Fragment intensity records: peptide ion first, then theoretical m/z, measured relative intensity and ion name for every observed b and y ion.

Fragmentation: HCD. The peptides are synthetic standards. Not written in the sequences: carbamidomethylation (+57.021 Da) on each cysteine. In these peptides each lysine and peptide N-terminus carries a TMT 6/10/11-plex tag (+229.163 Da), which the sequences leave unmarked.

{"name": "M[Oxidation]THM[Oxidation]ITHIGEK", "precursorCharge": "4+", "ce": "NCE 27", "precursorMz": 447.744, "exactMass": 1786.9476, "ions": [[253.16, 1, "y2++"], [308.16, 10, "b3++"], [338.22, 15, "y4++"], [371.85, 9, "b7+++"], [376.28, 20, "y1"], [377.21, 1, "b1"], [381.68, 8, "b4++"], [406.75, 4, "y5++"], [409.55, 4, "b8+++"], [428.55, 5, "b9+++"], [437.57, 1, "y9+++"], [438.22, 6, "b5++"], [457.27, 5, "y6++"], [471.57, 5, "b10+++"], [478.25, 2, "b2"], [488.74, 11, "b6++"], [505.32, 20, "y2"], [513.81, 6, "y7++"], [557.27, 41, "b7++"], [562.34, 100, "y3"], [587.33, 14, "y8++"], [615.31, 2, "b3"], [675.42, 7, "y4"], [875.43, 2, "b5"], [976.48, 2, "b6"]]}

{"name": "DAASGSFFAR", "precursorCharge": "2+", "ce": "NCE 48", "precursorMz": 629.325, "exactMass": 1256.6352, "ions": [[175.12, 100, "y1"], [246.16, 16, "y2"], [345.20, 84, "b1"], [393.22, 9, "y3"], [416.23, 48, "b2"], [487.27, 43, "b3"], [540.29, 6, "y4"], [574.30, 26, "b4"], [627.32, 3, "y5"], [631.32, 43, "b5"], [684.35, 5, "y6"], [718.36, 53, "b6"], [771.38, 5, "y7"], [842.42, 5, "y8"], [865.43, 7, "b7"], [913.45, 22, "y9"]]}

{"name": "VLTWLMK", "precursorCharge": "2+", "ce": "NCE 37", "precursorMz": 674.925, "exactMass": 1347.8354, "ions": [[329.24, 100, "b1"], [376.28, 55, "y1"], [442.32, 59, "b2"], [507.32, 63, "y2"], [543.37, 55, "b3"], [620.40, 50, "y3"], [729.45, 36, "b4"], [806.48, 45, "y4"], [842.53, 38, "b5"], [907.53, 47, "y5"], [973.57, 15, "b6"], [1020.61, 54, "y6"]]}

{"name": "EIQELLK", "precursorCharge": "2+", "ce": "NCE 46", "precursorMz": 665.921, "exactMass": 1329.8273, "ions": [[359.21, 100, "b1"], [376.28, 47, "y1"], [472.30, 35, "b2"], [489.36, 20, "y2"], [600.36, 40, "b3"], [602.44, 13, "y3"], [729.40, 52, "b4"], [731.49, 8, "y4"], [842.48, 18, "b5"], [859.55, 4, "y5"], [972.63, 3, "y6"]]}

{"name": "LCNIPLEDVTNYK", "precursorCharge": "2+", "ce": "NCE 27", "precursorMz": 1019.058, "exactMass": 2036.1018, "ions": [[343.25, 24, "b1"], [376.28, 26, "y1"], [503.28, 13, "b2"], [539.34, 14, "y2"], [617.33, 33, "b3"], [653.38, 11, "y3"], [654.36, 4, "y9++"], [710.90, 1, "y10++"], [730.41, 100, "b4"], [754.43, 12, "y4"], [827.46, 2, "b5"], [847.93, 1, "y12++"], [853.50, 25, "y5"], [968.53, 10, "y6"], [1069.59, 7, "b7"], [1097.57, 4, "y7"], [1184.62, 12, "b8"], [1210.65, 2, "y8"], [1283.69, 3, "b9"], [1307.70, 44, "y9"], [1384.73, 2, "b10"], [1420.79, 3, "y10"], [1498.78, 2, "b11"], [1534.83, 1, "y11"], [1661.84, 1, "b12"], [1694.86, 1, "y12"]]}

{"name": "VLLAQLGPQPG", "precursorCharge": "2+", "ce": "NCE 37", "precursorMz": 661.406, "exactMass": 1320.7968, "ions": [[173.09, 73, "y2"], [329.24, 16, "b1"], [398.20, 2, "y4"], [442.32, 29, "b2"], [455.22, 1, "y5"], [555.41, 51, "b3"], [626.44, 56, "b4"], [754.50, 100, "b5"], [867.59, 36, "b6"], [924.61, 48, "b7"], [1021.66, 1, "b8"], [1149.72, 6, "b9"]]}